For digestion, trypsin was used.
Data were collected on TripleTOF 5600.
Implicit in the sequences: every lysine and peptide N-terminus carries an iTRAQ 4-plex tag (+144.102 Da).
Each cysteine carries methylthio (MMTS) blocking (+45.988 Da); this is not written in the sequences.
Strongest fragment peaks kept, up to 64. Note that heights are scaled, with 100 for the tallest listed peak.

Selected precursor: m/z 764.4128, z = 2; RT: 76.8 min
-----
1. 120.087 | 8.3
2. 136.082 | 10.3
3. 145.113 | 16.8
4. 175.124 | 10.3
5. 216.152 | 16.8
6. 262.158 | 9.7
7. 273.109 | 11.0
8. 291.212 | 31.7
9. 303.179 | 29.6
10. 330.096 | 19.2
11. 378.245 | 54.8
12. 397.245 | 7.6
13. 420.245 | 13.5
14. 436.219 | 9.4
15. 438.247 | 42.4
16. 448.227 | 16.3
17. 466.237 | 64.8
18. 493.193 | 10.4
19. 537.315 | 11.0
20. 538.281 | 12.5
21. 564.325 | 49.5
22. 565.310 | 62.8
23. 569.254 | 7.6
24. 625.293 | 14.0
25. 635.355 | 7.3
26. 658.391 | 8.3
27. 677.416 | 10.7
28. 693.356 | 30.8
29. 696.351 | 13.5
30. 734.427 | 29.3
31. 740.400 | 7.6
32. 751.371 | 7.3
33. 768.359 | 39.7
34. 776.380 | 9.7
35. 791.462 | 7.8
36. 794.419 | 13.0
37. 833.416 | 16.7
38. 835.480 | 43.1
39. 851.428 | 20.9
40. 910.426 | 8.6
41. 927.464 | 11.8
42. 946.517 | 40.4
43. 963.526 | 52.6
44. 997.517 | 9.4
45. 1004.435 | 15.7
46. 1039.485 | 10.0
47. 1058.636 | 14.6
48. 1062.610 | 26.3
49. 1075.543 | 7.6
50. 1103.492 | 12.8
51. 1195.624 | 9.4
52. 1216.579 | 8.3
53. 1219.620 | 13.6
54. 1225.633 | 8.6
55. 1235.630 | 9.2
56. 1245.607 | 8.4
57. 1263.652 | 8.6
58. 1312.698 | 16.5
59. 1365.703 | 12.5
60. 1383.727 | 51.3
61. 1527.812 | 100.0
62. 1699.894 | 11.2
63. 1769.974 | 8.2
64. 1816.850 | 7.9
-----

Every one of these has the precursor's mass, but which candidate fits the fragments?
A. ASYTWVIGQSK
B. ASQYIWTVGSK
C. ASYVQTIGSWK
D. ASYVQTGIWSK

Option: D; peptide: ASYVQTGIWSK. The counts of b and y ions that match are 6 for A, 4 for B, 12 for C and 15 for D.

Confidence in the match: 99%
Matched peaks:
mz,ion
291.21,y1
378.25,y2
564.33,y3
677.42,y4
734.43,y5
835.48,y6
963.53,y7
1062.61,y8
1312.70,y10
303.18,b2
466.24,b3
565.31,b4
693.36,b5
794.42,b6
851.43,b7
448.23,b3-H2O
833.42,b7-H2O
946.52,b8-H2O
1219.62,b10-H2O
438.25,a3
537.32,a4